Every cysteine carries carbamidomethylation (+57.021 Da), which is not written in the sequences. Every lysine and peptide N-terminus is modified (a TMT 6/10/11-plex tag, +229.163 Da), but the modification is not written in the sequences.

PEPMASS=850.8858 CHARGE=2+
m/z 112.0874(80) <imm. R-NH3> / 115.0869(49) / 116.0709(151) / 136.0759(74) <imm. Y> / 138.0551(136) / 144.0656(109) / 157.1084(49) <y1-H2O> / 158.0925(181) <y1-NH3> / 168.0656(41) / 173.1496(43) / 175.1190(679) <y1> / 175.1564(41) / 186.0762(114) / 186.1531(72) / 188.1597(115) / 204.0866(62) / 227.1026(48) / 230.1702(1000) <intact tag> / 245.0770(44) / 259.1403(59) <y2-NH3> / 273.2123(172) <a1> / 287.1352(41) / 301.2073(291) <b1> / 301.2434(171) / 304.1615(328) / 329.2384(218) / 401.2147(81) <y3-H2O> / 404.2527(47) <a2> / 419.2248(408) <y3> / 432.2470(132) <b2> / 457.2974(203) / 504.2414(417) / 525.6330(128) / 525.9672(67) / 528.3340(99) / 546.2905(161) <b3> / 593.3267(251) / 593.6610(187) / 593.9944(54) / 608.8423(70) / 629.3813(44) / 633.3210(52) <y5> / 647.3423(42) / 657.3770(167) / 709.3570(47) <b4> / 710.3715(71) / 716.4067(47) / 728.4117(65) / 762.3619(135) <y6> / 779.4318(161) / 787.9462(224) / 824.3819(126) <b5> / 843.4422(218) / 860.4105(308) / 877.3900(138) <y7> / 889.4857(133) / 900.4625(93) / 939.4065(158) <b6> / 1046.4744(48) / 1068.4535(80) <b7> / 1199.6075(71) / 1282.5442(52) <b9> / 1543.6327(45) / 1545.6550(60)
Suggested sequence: AMNYDDEVDE[Methyl]TR (high)
Mods: methylation on E10
Monoisotopic mass: 1699.7562 Da
Explained intensity: 45%
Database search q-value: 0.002
Protein: Titin (Ttn, A2ASS6)
Position in protein: 33010-33021
Measured neutral mass: 1699.757 Da
Order not shown by the fragments: V8-D9, E10-T11

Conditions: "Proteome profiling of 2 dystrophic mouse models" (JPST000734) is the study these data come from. Sample species: Mus musculus. Sample details: strain: C57BL/6 background; material: tibialis anterior muscle; health: mixed: healthy and Duchenne muscular dystrophy models; multiplexed genotypes: wild type, mdx, mdx52 (3 mice each); fraction: IEF fraction 07. The protein sample was treated with trypsin for digestion. Fragment spectra were generated by HCD and measured on Q Exactive.